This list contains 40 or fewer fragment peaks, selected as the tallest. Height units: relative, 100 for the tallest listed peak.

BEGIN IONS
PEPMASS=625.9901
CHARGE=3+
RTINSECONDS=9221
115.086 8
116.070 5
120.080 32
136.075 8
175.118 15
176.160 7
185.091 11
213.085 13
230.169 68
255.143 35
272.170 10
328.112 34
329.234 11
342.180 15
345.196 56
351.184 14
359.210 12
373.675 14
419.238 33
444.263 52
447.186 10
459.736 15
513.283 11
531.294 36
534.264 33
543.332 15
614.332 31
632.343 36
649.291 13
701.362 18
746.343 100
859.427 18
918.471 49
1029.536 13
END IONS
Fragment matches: 175.118 [y1 +R], 272.170 [y2 +P], 419.238 [y3 +F], 534.264 [y4 +D], 649.291 [y5 +D], 746.343 [y6 +P], 373.675 [y6²⁺], 859.427 [y7 +L], 1029.536 [y9 +AV], 345.196 [b1 +(tmt)-D], 444.263 [b2 +V], 531.294 [b3 +S], 632.343 [b4 +T], 918.471 [b7 +SQA], 255.143 [y2-NH3], 513.283 [b3-H2O], 614.332 [b4-H2O], 701.362 [b5-H2O], 185.091 [int PD-CO], 213.085 [int PD], 328.112 [int PDD], 120.080 [imm(F)], 230.169 [intact tag]
Suggested sequence: (tmt)-DVSTSQAVLPDDFPR (almost certain, 99%)
Monoisotopic mass: 1874.9577 Da
Error: -4.9 ppm
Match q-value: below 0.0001
Observed mass: 1874.948 Da
Residues whose order the peaks leave open: S5-Q6

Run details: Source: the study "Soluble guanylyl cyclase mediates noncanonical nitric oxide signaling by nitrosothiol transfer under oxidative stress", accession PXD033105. The study covers Mus musculus and Rattus norvegicus. Proteins were subjected to digestion with trypsin. Mass spectrometer: Q Exactive HF.